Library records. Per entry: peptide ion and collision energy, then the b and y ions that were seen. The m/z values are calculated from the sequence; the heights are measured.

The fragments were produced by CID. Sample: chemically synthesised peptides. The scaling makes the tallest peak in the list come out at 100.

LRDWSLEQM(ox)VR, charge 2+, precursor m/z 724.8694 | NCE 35
• 270.192 = 20 (b2)
• 274.187 = 7 (y2)
• 339.666 = 1 (y5²⁺)
• 385.219 = 71 (b3)
• 386.211 = 13 (b6²⁺)
• 396.208 = 1 (y6²⁺)
• 421.223 = 3 (y3)
• 514.762 = 3 (b8²⁺)
• 549.281 = 44 (y4)
• 571.299 = 9 (b4)
• 588.279 = 8 (b9²⁺)
• 590.277 = 2 (y9²⁺)
• 637.814 = 3 (b10²⁺)
• 658.331 = 17 (b5)
• 668.327 = 6 (y10²⁺)
• 678.324 = 23 (y5)
• 771.415 = 21 (b6)
• 791.408 = 11 (y6)
• 878.440 = 22 (y7)
• 900.457 = 100 (b7)
• 1028.516 = 21 (b8)
• 1064.519 = 52 (y8)
• 1175.551 = 8 (b9)
• 1179.546 = 34 (y9)
• 1274.620 = 16 (b10)

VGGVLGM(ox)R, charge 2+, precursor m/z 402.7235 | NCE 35
• 157.097 = 10 (b2)
• 175.119 = 2 (y1)
• 214.119 = 15 (b3)
• 246.634 = 2 (y4²⁺)
• 296.168 = 1 (y5²⁺)
• 313.187 = 33 (b4)
• 322.154 = 2 (y2)
• 324.679 = 8 (y6²⁺)
• 353.189 = 6 (y7²⁺)
• 379.176 = 64 (y3)
• 426.271 = 24 (b5)
• 483.293 = 1 (b6)
• 492.260 = 100 (y4)
• 591.328 = 5 (y5)
• 630.328 = 2 (b7)
• 648.350 = 26 (y6)
• 705.371 = 22 (y7)

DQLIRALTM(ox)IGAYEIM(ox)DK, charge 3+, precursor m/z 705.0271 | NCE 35
• 205.091 = 1 (y3²⁺)
• 244.093 = 4 (b2)
• 262.140 = 5 (y2)
• 326.155 = 1 (y5²⁺)
• 349.203 = 1 (b6²⁺)
• 357.177 = 2 (b3)
• 405.745 = 2 (b7²⁺)
• 407.686 = 3 (y6²⁺)
• 409.175 = 15 (y3)
• 443.205 = 2 (y7²⁺)
• 456.269 = 2 (b8²⁺)
• 470.261 = 2 (b4)
• 471.715 = 2 (y8²⁺)
• 522.259 = 26 (y4)
• 528.258 = 4 (y9²⁺)
• 529.787 = 23 (b9²⁺)
• 586.329 = 20 (b10²⁺)
• 601.775 = 13 (y10²⁺)
• 614.840 = 100 (b11²⁺)
• 626.362 = 2 (b5)
• 650.358 = 82 (b12²⁺)
• 651.302 = 54 (y5)
• 652.299 = 21 (y11²⁺)
• 731.890 = 22 (b13²⁺)
• 744.360 = 2 (y13²⁺)
• 796.411 = 30 (b14²⁺)
• 810.483 = 6 (b7)
• 814.365 = 70 (y6)
• 822.410 = 3 (y14²⁺)
• 852.953 = 17 (b15²⁺)
• 878.952 = 6 (y15²⁺)
• 885.402 = 41 (y7)
• 911.531 = 4 (b8)
• 926.471 = 18 (b16²⁺)
• 935.494 = 19 (y16²⁺)
• 942.424 = 49 (y8)
• 983.984 = 2 (b17²⁺)
• 1055.508 = 5 (y9)
• 1058.566 = 6 (b9)
• 1171.650 = 5 (b10)
• 1202.543 = 1 (y10)
• 1228.672 = 2 (b11)
• 1299.709 = 2 (b12)
• 1303.591 = 2 (y11)
• 1462.772 = 1 (b13)

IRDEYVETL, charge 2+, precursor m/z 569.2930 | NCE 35
• 233.150 = 32 (y2)
• 270.192 = 2 (b2)
• 339.166 = 1 (b5²⁺)
• 362.192 = 17 (y3)
• 385.219 = 1 (b3)
• 388.701 = 1 (b6²⁺)
• 453.222 = 6 (b7²⁺)
• 461.261 = 6 (y4)
• 503.746 = 100 (b8²⁺)
• 512.751 = 1 (y8²⁺)
• 514.262 = 3 (b4)
• 624.324 = 2 (y5)
• 677.325 = 11 (b5)
• 753.367 = 1 (y6)
• 776.394 = 51 (b6)
• 868.393 = 1 (y7)
• 905.436 = 64 (b7)
• 1006.484 = 22 (b8)
• 1024.495 = 1 (y8)

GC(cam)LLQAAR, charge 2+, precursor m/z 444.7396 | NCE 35
• 175.119 = 1 (y1)
• 218.059 = 1 (b2)
• 223.130 = 1 (y4²⁺)
• 246.156 = 18 (y2)
• 279.672 = 1 (y5²⁺)
• 317.193 = 40 (y3)
• 331.143 = 67 (b3)
• 336.214 = 4 (y6²⁺)
• 416.229 = 18 (y7²⁺)
• 444.228 = 1 (b4)
• 445.252 = 1 (y4)
• 558.336 = 100 (y5)
• 572.286 = 16 (b5)
• 643.323 = 12 (b6)
• 671.420 = 85 (y6)
• 714.360 = 12 (b7)
• 831.451 = 1 (y7)

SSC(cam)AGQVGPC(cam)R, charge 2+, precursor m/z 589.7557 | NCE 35
• 175.071 = 3 (b2)
• 175.119 = 3 (y1)
• 335.102 = 4 (b3)
• 335.150 = 4 (y2)
• 387.190 = 1 (y7²⁺)
• 406.139 = 7 (b4)
• 422.708 = 1 (y8²⁺)
• 432.202 = 31 (y3)
• 463.161 = 4 (b5)
• 489.224 = 100 (y4)
• 502.724 = 43 (y9²⁺)
• 546.240 = 3 (y10²⁺)
• 690.288 = 42 (b7)
• 716.351 = 8 (y6)
• 747.309 = 12 (b8)
• 773.372 = 32 (y7)
• 844.362 = 18 (b9)
• 844.409 = 18 (y8)
• 1004.392 = 7 (b10)
• 1004.440 = 7 (y9)
• 1091.472 = 1 (y10)

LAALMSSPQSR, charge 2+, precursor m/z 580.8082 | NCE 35
• 175.119 = 2 (y1)
• 185.128 = 10 (b2)
• 256.166 = 23 (b3)
• 262.151 = 2 (y2)
• 331.167 = 1 (y6²⁺)
• 369.250 = 21 (b4)
• 390.210 = 4 (y3)
• 396.687 = 3 (y7²⁺)
• 453.229 = 4 (y8²⁺)
• 487.262 = 46 (y4)
• 488.748 = 23 (y9²⁺)
• 500.290 = 47 (b5)
• 524.266 = 7 (y10²⁺)
• 574.294 = 43 (y5)
• 587.322 = 2 (b6)
• 661.326 = 100 (y6)
• 674.354 = 17 (b7)
• 771.407 = 1 (b8)
• 792.367 = 82 (y7)
• 899.466 = 3 (b9)
• 905.451 = 14 (y8)
• 976.488 = 14 (y9)
• 986.498 = 3 (b10)
• 1047.525 = 2 (y10)

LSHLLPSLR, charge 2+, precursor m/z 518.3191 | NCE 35
• 175.119 = 2 (y1)
• 201.123 = 1 (b2)
• 226.137 = 1 (b4²⁺)
• 288.203 = 1 (y2)
• 293.190 = 1 (y5²⁺)
• 331.205 = 1 (b6²⁺)
• 338.182 = 15 (b3)
• 375.235 = 1 (y3)
• 418.261 = 100 (y7²⁺)
• 431.263 = 1 (b8²⁺)
• 451.266 = 20 (b4)
• 461.777 = 13 (y8²⁺)
• 472.288 = 46 (y4)
• 564.350 = 23 (b5)
• 585.372 = 44 (y5)
• 661.403 = 1 (b6)
• 698.456 = 31 (y6)
• 748.435 = 1 (b7)
• 835.515 = 3 (y7)
• 861.519 = 1 (b8)
• 922.547 = 2 (y8)